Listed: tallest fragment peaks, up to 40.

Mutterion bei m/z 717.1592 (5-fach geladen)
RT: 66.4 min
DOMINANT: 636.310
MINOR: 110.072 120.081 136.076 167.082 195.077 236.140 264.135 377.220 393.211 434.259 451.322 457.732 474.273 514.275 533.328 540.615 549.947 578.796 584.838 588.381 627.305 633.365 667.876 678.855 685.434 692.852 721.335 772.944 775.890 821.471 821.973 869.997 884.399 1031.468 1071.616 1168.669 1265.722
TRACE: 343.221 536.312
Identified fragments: 451.322 is y1 +K(+304.21); 588.381 is y2 +H; 685.434 is y3 +P; 343.221 is y3²⁺; 1071.616 is y7; 536.312 is y7²⁺; 1168.669 is y8 +P; 584.838 is y8²⁺; 1265.722 is y9 +P; 633.365 is y9²⁺; 434.259 is b1 +(+304.21)-E; 533.328 is b2 +V; 393.211 is b4²⁺ +HD; 457.732 is b5²⁺ +E; 514.275 is b6²⁺ +L; 578.796 is b7²⁺ +E; 636.310 is b8²⁺ +D; 692.852 is b9²⁺ +L; 667.876 is y10-H3PO4²⁺; 772.944 is y12-H3PO4²⁺; 821.471 is y13-H3PO4²⁺; 869.997 is y14-H3PO4²⁺; 627.305 is b8-H2O²⁺; 775.890 is b11-H3PO4²⁺; 110.072 is immonium H; 821.973 is y13-H3PO4²⁺ 13C
Call: (+304.21)-EVHDELEDLPS(+79.97)PPPPLS(+79.97)PPPTTSPHK(+304.21) [99%]
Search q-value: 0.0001
Species: Mus musculus
Measured neutral mass: 3580.760 Da

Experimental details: Source organism: Mus musculus. The sample: strain: C57BL/6J; material: substantia nigra; extract: phosphopeptide enrichment (Fe-NTA); method: TMTpro multiplex, Orbitrap LC-MS/MS; mixed conditions: alpha-synuclein monomer or preformed fibril injection, normoxia (21% oxygen) or hypoxia (11% oxygen). The proteins had been digested by trypsin. Peptides were fragmented with HCD.